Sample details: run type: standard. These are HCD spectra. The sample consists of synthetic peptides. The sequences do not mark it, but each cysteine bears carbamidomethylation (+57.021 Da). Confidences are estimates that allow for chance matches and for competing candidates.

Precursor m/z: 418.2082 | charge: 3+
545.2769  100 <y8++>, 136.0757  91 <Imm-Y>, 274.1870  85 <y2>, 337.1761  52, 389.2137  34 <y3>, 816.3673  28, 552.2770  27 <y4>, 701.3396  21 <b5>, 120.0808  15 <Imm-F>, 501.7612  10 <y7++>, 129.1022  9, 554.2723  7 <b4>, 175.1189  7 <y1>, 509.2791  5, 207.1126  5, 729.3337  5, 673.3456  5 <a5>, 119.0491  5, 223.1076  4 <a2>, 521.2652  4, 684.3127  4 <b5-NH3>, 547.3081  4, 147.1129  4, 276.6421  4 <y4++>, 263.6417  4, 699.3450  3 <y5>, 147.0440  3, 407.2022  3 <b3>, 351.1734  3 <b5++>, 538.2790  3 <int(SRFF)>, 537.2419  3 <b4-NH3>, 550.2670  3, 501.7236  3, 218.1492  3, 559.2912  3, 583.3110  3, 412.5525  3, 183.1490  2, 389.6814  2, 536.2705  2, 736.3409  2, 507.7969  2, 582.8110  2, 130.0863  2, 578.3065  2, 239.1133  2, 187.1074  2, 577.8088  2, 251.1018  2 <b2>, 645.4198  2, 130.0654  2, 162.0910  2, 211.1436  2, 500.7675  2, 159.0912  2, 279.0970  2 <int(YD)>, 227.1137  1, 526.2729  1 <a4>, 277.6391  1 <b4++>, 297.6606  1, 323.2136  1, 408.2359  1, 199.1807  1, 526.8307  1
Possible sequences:
- YSRFFYDVR [near certain]
Monoisotopic mass: 1251.6037 Da
Error: -0.7 ppm
Explained intensity: 70%
Bonds covered: 8 of 8
Neutral mass: 1251.603 Da
Order taken from the database: none